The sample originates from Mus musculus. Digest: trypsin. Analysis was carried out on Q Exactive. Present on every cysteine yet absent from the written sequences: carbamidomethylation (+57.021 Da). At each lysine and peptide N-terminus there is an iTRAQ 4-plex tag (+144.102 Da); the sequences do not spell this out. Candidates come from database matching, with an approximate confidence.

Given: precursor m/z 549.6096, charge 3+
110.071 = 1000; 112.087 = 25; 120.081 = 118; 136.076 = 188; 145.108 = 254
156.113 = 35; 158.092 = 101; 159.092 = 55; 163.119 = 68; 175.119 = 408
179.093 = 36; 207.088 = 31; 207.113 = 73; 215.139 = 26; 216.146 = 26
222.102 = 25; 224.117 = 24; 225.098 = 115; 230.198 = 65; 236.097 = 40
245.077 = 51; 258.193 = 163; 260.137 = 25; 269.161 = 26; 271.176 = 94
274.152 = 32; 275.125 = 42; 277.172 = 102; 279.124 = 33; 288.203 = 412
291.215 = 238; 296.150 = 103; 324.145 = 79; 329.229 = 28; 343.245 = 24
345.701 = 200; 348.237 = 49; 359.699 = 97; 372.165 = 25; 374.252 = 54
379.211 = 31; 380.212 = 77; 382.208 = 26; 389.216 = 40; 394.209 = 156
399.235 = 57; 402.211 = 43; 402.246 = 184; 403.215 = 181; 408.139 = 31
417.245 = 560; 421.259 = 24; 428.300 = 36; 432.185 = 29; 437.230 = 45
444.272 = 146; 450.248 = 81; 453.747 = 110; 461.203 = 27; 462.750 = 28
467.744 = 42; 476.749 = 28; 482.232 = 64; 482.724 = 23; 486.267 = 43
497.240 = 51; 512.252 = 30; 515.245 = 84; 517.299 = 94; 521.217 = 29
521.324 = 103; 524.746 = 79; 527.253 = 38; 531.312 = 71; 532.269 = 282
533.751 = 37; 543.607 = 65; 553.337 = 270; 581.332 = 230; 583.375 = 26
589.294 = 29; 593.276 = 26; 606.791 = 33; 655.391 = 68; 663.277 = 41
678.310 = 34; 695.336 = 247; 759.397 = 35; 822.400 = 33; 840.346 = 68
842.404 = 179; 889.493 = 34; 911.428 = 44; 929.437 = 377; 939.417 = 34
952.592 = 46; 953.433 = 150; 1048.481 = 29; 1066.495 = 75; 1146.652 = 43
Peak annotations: 110.07 [imm H], 417.25 [y3], 288.20 [y2], 175.12 [y1], 929.44 [y7], 532.27 [y4], 553.34 [a3], 145.11 [whole tag], 695.34 [y5], 581.33 [b3], 136.08 [imm Y], 403.22 [b5++], 842.40 [y6], 258.19 [b1], 394.21 [b5-H2O++], 444.27 [b2], 120.08 [imm F], 225.10 [internal HS], 296.15 [internal WH-CO], 158.09 [y1-NH3], 359.70 [b4++], 271.18 [y2-NH3], 515.25 [y4-NH3], 324.15 [internal WH], 524.75 [y8-H2O++], 1066.50 [y8], 230.20 [a1], 543.61 [precursor-H2O+++], 399.24 [y3-H2O], 159.09 [imm W], 245.08 [internal N[+0.9840]E], 911.43 [y7-H2O], 275.13 [internal HH], 467.74 [b6-H2O++], 533.75 [y8++], 678.31 [y5-NH3], 606.79 [b8-H2O++], 408.14 [internal YN[+0.9840]E], 207.09 [internal HS-H2O], 1048.48 [y8-H2O], 476.75 [b6++], 461.20 [internal WHH], 593.28 [y9-H2O++], 372.17 [internal HSF], 112.09 [imm R-NH3]
First choice: IWHHSFYN[+0.9840]ELR [99%]
PTMs: deamidation on N8 | Elemental formula: C75[13C]3H107N20[15N]O19 | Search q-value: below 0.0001 | Precursor neutral mass: 1645.807 Da | Residues the ladder does not order: none